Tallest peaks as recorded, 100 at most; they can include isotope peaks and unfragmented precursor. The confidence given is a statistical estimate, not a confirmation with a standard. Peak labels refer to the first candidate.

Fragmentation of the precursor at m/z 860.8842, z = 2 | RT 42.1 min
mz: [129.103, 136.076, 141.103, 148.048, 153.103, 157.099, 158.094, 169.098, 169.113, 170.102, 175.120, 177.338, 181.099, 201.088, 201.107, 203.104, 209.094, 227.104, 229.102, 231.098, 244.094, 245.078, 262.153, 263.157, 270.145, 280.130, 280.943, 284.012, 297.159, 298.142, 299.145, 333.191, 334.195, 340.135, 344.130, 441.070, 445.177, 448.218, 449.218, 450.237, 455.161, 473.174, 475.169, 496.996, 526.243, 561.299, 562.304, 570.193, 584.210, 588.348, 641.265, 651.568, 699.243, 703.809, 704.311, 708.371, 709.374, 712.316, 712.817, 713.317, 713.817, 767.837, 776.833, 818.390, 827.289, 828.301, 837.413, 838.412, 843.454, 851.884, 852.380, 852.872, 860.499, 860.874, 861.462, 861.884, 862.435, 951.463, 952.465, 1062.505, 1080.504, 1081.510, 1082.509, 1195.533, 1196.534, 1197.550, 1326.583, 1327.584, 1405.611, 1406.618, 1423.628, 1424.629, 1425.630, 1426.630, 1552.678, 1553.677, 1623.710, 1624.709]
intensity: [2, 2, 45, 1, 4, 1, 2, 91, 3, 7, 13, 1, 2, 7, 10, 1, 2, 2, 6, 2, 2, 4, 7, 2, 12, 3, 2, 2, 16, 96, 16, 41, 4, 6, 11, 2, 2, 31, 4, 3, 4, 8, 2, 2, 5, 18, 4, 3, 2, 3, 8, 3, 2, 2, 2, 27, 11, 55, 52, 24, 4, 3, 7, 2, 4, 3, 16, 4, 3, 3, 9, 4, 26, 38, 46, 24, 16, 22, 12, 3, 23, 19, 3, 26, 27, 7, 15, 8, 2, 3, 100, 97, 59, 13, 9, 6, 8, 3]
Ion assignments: [(141.103, "a2"), (158.094, "y1-NH3"), (169.098, "b2"), (170.102, "b2 M+1"), (175.120, "y1"), (201.088, "internal AQ(+0.98)"), (201.107, "internal PM-CO"), (227.104, "internal Q(+0.98)P"), (229.102, "internal PM"), (244.094, "internal EN"), (245.078, "internal DE"), (262.153, "y2"), (263.157, "y2 M+1"), (270.145, "a3"), (280.130, "b3-H2O"), (298.142, "b3"), (299.145, "b3 M+1"), (333.191, "y3"), (334.195, "y3 M+1"), (344.130, "internal PMD"), (448.218, "y4"), (449.218, "y4 M+1"), (473.174, "internal Q(+0.98)PMD"), (561.299, "y5"), (562.304, "y5 M+1"), (641.265, "b6"), (703.809, "y12-NH3++"), (704.311, "y12-NH3++ M+1"), (708.371, "y6"), (709.374, "y6 M+1"), (712.316, "y12++"), (712.817, "y12++ M+1"), (713.317, "y12++ M+2"), (713.817, "y12++ M+3"), (767.837, "y13-H2O++"), (776.833, "y13++"), (837.413, "y7"), (838.412, "y7 M+1"), (851.884, "precursor-H2O++"), (951.463, "y8"), (952.465, "y8 M+1"), (1080.504, "y9"), (1081.510, "y9 M+1"), (1082.509, "y9 M+2"), (1195.533, "y10"), (1196.534, "y10 M+1"), (1326.583, "y11"), (1327.584, "y11 M+1"), (1405.611, "y12-H2O"), (1406.618, "y12-H2O M+1"), (1423.628, "y12"), (1424.629, "y12 M+1"), (1425.630, "y12 M+2"), (1426.630, "y12 M+3"), (1552.678, "y13"), (1553.677, "y13 M+1"), (1623.710, "y14"), (1624.709, "y14 M+1")]
Hits:
* PAQ(+0.98)PMDENEFIDASR (near certain)
Mods: deamidation on Q3
Molecular formula: C72H109N19O28S
Matched intensity: 81%
Cleavages seen: 14 of 14
Measured neutral mass: 1719.754 Da
Residues whose order the peaks leave open: none

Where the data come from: Source organism: Homo sapiens. Fragmented using HCD.